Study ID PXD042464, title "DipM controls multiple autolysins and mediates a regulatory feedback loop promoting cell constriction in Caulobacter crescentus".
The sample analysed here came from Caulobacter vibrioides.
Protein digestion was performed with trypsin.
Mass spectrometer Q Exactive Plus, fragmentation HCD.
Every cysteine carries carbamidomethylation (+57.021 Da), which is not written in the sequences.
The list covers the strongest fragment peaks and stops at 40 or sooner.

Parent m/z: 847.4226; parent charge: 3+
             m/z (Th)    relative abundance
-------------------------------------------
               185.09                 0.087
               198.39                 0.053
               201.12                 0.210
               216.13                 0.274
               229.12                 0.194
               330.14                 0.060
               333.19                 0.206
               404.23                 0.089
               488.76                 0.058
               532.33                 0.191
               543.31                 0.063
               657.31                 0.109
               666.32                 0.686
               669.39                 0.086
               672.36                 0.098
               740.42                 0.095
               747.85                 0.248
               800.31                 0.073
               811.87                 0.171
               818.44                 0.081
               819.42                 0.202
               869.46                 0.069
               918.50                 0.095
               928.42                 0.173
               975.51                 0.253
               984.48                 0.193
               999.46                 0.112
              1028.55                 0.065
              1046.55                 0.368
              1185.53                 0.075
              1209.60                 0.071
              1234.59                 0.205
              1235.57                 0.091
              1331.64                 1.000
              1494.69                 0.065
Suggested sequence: DLSKVEFVGAYPSYDEAHKAWK (prob. 99%)
Modifications: none
Molecular formula: C118H170N28O35
Theoretical neutral mass: 2539.2383 Da
Mass error: +3.0 ppm
Bond coverage: 16 of 21
Protein match: Inositol monophosphatase (CCNA_00309, A0A0H3C6H7)
Location: 28-49
Observed mass: 2539.246 Da
Stretches of unproven order: D1-L2, S3-V5, S13-Y14, W21-K22
Peak labels: y2 333.19; y3 404.23; y4 532.33; y5 669.39; y6 740.42; y7 869.46; y8 984.48; y10 1234.59; y11 1331.64; y11 2+ 666.32; y12 1494.69; y12 2+ 747.85; y14 2+ 811.87; y17 2+ 999.46; b2 229.12; b5 543.31; b6 672.36; b7 819.42; b8 918.50; b9 975.51; b10 1046.55; b11 1209.60; y11-H2O 2+ 657.31; b10-H2O 1028.55; a2 201.12; internal PS 185.09; internal SK 216.13